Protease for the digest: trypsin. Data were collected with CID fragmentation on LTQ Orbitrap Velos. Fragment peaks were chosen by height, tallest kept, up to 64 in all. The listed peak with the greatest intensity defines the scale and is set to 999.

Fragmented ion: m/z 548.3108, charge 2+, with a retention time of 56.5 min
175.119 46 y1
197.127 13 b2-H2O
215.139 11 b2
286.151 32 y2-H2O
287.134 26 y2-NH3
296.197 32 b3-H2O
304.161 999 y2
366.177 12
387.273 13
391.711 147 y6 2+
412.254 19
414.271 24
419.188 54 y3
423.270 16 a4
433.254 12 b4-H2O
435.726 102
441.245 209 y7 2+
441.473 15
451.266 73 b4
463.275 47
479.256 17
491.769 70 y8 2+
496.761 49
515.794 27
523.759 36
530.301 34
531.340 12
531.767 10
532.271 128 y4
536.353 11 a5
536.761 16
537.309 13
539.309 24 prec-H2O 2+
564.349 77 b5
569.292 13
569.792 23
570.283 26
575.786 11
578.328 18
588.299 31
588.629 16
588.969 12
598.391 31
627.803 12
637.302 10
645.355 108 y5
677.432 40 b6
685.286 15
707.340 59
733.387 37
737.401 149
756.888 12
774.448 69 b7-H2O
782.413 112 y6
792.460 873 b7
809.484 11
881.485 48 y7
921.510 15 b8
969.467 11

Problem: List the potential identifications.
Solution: ITVHLIDQ[+0.9840]R (0.99)

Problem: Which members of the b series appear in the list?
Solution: b2, b4, b5, b6, b7 and b8.

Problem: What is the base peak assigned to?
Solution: The peak at m/z 304.161 comes from y2, that is, the last 2 residues (QR), charge 1+.

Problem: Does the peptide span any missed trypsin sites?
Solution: No.